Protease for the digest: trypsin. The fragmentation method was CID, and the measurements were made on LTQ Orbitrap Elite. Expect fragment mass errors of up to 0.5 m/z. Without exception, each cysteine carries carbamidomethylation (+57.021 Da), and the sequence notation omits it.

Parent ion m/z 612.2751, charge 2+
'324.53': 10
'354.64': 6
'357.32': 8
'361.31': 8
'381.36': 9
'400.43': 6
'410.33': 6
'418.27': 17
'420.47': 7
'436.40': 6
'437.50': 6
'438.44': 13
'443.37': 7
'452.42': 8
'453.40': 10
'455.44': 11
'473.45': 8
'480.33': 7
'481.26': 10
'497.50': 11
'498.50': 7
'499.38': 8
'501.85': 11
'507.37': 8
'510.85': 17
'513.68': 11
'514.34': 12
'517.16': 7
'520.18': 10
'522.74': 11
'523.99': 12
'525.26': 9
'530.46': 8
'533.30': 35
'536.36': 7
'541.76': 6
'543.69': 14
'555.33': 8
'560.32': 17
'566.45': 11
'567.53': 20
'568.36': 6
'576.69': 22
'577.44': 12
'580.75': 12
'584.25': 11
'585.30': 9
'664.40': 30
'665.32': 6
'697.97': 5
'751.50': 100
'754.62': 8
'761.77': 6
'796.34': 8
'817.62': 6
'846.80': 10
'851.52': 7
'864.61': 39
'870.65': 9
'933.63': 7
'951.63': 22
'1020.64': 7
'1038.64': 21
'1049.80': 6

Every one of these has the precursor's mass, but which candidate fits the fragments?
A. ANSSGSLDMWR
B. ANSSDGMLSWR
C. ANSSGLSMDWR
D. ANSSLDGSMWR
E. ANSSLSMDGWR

The answer is ANSSLSMDGWR, option E. Matched b and y ions stand at 7 for A, 7 for B, 8 for C, 9 for D and 13 for E.

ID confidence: 0.99
Ion assignments: 361.31: y2+, 400.43: y3-H2O+, 418.27: y3+, 455.44: b5-H2O+, 473.45: b5+, 533.30: y4+, 560.32: b6+, 664.40: y5+, 665.32: y5+ 13C, 751.50: y6+, 864.61: y7+, 933.63: y8-H2O+, 951.63: y8+, 1020.64: y9-H2O+, 1038.64: y9+